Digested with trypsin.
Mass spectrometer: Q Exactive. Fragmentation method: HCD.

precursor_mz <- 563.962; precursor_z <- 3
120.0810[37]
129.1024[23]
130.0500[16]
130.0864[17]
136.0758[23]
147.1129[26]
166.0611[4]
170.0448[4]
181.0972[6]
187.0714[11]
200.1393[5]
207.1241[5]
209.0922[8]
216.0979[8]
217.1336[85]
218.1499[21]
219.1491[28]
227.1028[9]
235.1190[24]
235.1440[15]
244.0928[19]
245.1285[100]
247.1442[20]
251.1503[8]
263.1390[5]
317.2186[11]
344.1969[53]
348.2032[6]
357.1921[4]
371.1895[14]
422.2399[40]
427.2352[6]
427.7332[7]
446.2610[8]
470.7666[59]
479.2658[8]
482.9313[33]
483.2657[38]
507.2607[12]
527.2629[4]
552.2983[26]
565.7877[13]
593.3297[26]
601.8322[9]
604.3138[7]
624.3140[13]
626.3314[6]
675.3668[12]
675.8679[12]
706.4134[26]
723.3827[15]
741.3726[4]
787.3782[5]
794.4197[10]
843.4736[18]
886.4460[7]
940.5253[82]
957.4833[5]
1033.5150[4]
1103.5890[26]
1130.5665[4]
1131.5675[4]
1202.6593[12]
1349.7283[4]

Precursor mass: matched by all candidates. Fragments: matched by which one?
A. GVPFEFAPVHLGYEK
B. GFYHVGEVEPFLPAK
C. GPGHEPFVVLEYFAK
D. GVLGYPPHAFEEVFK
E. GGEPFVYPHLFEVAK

GGEPFVYPHLFEVAK, candidate E.

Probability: 0.99
Labelled peaks: 147.11 y1 | 218.15 y2 | 317.22 y3 | 446.26 y4 | 593.33 y5 | 706.41 y6 | 843.47 y7 | 422.24 y7++ | 940.53 y8 | 470.77 y8++ | 1103.59 y9 | 552.30 y9++ | 1202.66 y10 | 601.83 y10++ | 1349.73 y11 | 675.37 y11++ | 482.93 y12+++ | 244.09 b3 | 129.10 y1-H2O | 130.09 y1-NH3 | 200.14 y2-H2O | 216.10 a3 | 187.07 internal GE | 207.12 internal PH-CO | 209.09 internal EP-H2O | 217.13 internal PF-CO | 219.15 internal FV-CO | 227.10 internal EP | 235.12 internal PH | 235.14 internal VY-CO | 245.13 internal PF | 247.14 internal FV | 251.15 internal HL | 263.14 internal VY | 344.20 internal PFV | 348.20 internal PHL | 507.26 internal PFVY | 527.26 internal HLFE | 604.31 internal PFVYP | 624.31 internal PHLFE | 723.38 internal PHLFEV | 741.37 internal PFVYPH | 120.08 immonium F | 136.08 immonium Y | 483.27 y12+++ isotope | 675.87 y11++ isotope